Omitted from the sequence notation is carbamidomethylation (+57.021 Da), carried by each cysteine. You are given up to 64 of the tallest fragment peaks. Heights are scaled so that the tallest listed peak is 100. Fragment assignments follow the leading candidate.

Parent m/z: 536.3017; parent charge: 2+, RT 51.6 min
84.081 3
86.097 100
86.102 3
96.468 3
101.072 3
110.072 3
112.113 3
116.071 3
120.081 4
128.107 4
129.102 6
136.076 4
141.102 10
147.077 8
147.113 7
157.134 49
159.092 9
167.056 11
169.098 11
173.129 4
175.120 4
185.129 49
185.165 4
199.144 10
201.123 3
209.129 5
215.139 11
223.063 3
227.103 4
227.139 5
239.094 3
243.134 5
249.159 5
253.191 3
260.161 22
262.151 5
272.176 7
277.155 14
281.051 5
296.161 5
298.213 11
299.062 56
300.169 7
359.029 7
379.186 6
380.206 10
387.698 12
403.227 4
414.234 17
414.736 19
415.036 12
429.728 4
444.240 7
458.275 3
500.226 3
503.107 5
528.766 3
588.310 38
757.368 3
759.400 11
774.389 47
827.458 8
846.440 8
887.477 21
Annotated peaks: 147.113 is y1, 403.227 is y3, 588.310 is y5, 774.389 is y6, 387.698 is y6^2, 887.477 is y7, 444.240 is y7^2, 185.129 is b2, 298.213 is b3, 129.102 is y1-H2O, 757.368 is y6-NH3, 379.186 is y6-NH3^2, 157.134 is a2, 272.176 is int(IW-CO), 300.169 is int(IW), 500.226 is int(WGQQ), 84.081 is Imm-K-NH3, 86.097 is Imm-L/I, 101.072 is Imm-Q, 159.092 is Imm-W
Best match: AIIWGQQQK, almost certain
Mods: none
Chemical formula: C49H78N14O13
Theoretical neutral mass: 1070.5873 Da
Matched intensity: 53%
Backbone bonds with an ion: 5 of 8
Taxon: Pristionchus pacificus
Order not fixed by the main ion series: A1-I2, G5-Q6

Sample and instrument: The study's record names Caenorhabditis briggsae and Pristionchus pacificus. Recorded for this sample: material: whole animals (gravid adults); genotype: wild type; treatment: IgG control (rabbit IgG); time: adult; extract: immunoprecipitation. Proteins were digested with trypsin. The fragmentation method was HCD, and the measurements were made on Q Exactive Plus.